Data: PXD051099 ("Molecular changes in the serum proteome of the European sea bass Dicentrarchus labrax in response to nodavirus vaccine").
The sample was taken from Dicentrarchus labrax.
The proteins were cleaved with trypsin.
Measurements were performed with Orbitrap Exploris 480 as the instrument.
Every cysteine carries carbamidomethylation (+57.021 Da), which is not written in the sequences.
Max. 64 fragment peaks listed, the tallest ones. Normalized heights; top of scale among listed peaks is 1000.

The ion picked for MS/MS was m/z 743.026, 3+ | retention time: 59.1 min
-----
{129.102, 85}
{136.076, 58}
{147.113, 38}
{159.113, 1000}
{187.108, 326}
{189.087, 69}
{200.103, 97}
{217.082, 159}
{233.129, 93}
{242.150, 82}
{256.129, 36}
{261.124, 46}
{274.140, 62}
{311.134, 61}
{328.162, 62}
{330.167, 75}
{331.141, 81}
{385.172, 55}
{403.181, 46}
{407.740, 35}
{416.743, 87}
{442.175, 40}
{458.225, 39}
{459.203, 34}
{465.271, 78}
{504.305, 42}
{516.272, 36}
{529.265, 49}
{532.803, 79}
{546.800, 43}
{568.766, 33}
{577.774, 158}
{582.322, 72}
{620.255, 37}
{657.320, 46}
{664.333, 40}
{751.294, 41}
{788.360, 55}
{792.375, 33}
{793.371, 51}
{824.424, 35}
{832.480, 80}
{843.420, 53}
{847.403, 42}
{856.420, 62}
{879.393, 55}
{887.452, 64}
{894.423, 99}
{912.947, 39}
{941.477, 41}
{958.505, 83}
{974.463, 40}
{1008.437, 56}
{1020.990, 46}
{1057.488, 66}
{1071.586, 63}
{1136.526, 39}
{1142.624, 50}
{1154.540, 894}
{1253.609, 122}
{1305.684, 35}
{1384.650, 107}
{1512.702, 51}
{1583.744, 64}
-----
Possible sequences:
- SVSELQAQMVPYTEEMKEK (99%)
Theoretical neutral mass: 2226.0548 Da | Matched intensity: 78% | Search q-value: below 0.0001 | Protein: Apolipoprotein A-IV (A0A8C4E2Y0) | Taxon: Dicentrarchus labrax | Neutral mass: 2226.056 Da
Assignments: 147.113 y1, 664.333 y5, 793.371 y6, 894.423 y7, 1057.488 y8, 1154.540 y9, 577.774 y9^2+, 1253.609 y10, 1384.650 y11, 1512.702 y12, 1583.744 y13, 792.375 y13^2+, 912.947 y15^2+, 1020.990 y17^2+, 187.108 b2, 274.140 b3, 403.181 b4, 516.272 b5, 843.420 b8, 974.463 b9, 129.102 y1-18, 1136.526 y9-18, 568.766 y9-18^2+, 847.403 y14-18^2+, 256.129 b3-18, 385.172 b4-18, 159.113 a2, 189.087 int SE-28, 200.103 int QA, 217.082 int SE, 233.129 int PY-28, 242.150 int LQ, 261.124 int PY, 328.162 int QAQ, 330.167 int SEL, 331.141 int AQM, 458.225 int SELQ, 459.203 int QAQM, 620.255 int PYTEE, 751.294 int PYTEEM, 136.076 immonium Y